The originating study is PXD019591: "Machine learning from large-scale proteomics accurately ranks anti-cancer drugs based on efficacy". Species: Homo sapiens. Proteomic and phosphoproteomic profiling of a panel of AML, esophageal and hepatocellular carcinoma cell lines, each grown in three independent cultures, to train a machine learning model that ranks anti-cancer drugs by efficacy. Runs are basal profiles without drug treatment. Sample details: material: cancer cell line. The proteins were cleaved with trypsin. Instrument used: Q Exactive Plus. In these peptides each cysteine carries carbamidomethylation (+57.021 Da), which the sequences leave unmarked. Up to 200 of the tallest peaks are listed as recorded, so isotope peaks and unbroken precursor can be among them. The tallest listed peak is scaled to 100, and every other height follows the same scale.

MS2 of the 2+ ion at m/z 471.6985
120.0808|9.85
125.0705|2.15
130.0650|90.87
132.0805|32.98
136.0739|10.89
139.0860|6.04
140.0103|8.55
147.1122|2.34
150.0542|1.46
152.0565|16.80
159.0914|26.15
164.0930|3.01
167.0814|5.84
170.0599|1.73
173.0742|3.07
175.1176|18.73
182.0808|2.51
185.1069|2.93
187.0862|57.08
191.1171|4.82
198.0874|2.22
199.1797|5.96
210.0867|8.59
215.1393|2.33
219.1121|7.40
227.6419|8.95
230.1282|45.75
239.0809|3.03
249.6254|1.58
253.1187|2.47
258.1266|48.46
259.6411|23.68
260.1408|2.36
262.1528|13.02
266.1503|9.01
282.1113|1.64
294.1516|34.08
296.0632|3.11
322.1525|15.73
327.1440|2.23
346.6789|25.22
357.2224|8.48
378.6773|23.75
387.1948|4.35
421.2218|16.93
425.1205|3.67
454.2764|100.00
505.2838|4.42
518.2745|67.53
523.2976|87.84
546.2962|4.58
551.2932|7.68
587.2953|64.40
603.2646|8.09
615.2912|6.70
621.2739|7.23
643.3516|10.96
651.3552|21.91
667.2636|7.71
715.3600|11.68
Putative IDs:
  AWS(+79.97)PVM(+15.99)R [99%]
Mods: phosphorylation on S3 and oxidation on M6 | Elemental formula: C38H60N11O13PS | Precursor error: -0.6 ppm | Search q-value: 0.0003 | Source protein: Rho GTPase-activating protein 45 (ARHGAP45, Q92619) | Protein positions: 567-573 | Observed mass: 941.382 Da | Cleavage: one end was not made by the enzyme
Annotation:
159.0914 W immonium
175.1176 y1
227.6419 y4-64^2+
230.1282 a2
258.1266 b2
259.6411 y4^2+
260.1408 y4^2+ isotope
294.1516 y5-98^2+
322.1525 y2
327.1440 b3-98
357.2224 y3-64
387.1948 y6-98^2+
421.2218 y3
425.1205 b3
454.2764 y4-64
518.2745 y4
587.2953 y5-98
621.2739 y5-64
667.2636 y5-18